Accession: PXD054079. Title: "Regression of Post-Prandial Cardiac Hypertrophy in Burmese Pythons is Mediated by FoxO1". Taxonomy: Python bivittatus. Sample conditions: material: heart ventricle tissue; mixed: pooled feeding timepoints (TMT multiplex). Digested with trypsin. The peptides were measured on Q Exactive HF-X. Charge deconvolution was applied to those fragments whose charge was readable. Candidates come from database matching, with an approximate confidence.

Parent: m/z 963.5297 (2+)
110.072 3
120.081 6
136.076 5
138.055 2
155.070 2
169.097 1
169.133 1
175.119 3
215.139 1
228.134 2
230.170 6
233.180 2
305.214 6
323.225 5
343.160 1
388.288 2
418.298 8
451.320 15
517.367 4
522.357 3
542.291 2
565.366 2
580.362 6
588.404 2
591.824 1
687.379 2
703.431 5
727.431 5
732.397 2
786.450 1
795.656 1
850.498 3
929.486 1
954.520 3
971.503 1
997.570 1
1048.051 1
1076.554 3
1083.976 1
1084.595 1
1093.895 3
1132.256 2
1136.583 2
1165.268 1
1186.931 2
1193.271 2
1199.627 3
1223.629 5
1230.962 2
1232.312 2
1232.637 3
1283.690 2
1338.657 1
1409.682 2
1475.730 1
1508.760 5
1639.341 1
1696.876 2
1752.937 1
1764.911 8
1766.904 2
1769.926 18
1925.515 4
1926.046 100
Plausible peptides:
- (+304.21)-LVADFFSDFEK(+304.21)	very strong
Modifications: a TMTpro tag on the N-terminus and a TMTpro tag on K11
Chemical formula: C79[13C]14H138N14[15N]4O25
Calculated mass: 1925.0432 Da
Error: +0.9 ppm
Bonds covered: 10 of 10
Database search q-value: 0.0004
Protein match: Small subunit processome component 20 homolog (UTP20, A0A9F2R7W1)
Taxon: Python bivittatus
Precursor neutral mass: 1925.045 Da
Peak labels: 451.320: y1, 580.362: y2, 727.431: y3, 929.486: y5, 1076.554: y6, 1223.629: y7, 1338.657: y8, 1409.682: y9, 1508.760: y10, 418.298: b1, 517.367: b2, 588.404: b3, 703.431: b4, 850.498: b5, 997.570: b6, 1084.595: b7, 1199.627: b8, 1475.730: b10, 954.520: precursor-H2O++, 1926.046: precursor, 120.081: Imm-F, 305.214: tag ion